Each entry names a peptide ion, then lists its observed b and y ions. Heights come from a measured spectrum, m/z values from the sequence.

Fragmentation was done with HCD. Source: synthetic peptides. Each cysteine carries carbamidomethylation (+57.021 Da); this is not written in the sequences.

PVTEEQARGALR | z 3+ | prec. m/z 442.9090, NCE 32
(175.12 : 48) = y1
(197.13 : 71) = b2
(286.68 : 2) = y5^2
(288.20 : 6) = y2
(298.18 : 7) = b3
(322.20 : 5) = y6^2
(359.24 : 2) = y3
(386.23 : 34) = y7^2
(416.26 : 19) = y4
(427.22 : 3) = b4
(450.75 : 71) = y8^2
(484.74 : 3) = b9^2
(515.28 : 74) = y9^2
(520.26 : 3) = b10^2
(565.80 : 1000) = y10^2
(615.33 : 445) = y11^2

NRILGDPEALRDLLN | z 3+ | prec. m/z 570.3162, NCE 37
(133.06 : 641) = y1
(246.14 : 55) = y2
(249.16 : 2) = b4^2
(271.15 : 76) = b2
(335.19 : 19) = b6^2
(383.71 : 19) = b7^2
(384.24 : 73) = b3
(448.24 : 13) = b8^2
(483.75 : 12) = b9^2
(497.32 : 51) = b4
(520.79 : 12) = y9^2
(554.34 : 59) = b5
(618.35 : 33) = b11^2
(630.36 : 46) = y5
(669.37 : 1000) = b6
(675.86 : 703) = b12^2
(732.40 : 216) = b13^2
(743.44 : 63) = y6
(766.42 : 44) = b7
(788.94 : 107) = b14^2
(814.48 : 119) = y7
(895.46 : 50) = b8
(943.52 : 31) = y8
(966.50 : 23) = b9
(1040.57 : 12) = y9
(1079.58 : 7) = b10

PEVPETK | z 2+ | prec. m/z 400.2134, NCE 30
(147.11 : 204) = y1
(227.10 : 1000) = b2
(237.63 : 12) = y4^2
(248.16 : 620) = y2
(326.17 : 436) = b3
(377.20 : 47) = y3
(423.22 : 33) = b4
(474.26 : 982) = y4
(552.27 : 94) = b5
(573.32 : 416) = y5
(653.31 : 14) = b6
(702.37 : 325) = y6

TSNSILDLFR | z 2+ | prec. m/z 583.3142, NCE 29
(175.12 : 93) = y1
(189.09 : 247) = b2
(303.13 : 47) = b3
(322.19 : 101) = y2
(390.16 : 170) = b4
(432.25 : 12) = y7^2
(435.27 : 176) = y3
(489.27 : 49) = y8^2
(503.25 : 46) = b5
(532.79 : 12) = y9^2
(550.30 : 342) = y4
(616.33 : 24) = b6
(663.38 : 1000) = y5
(731.36 : 16) = b7
(776.47 : 350) = y6
(863.50 : 349) = y7
(977.54 : 342) = y8
(1064.57 : 38) = y9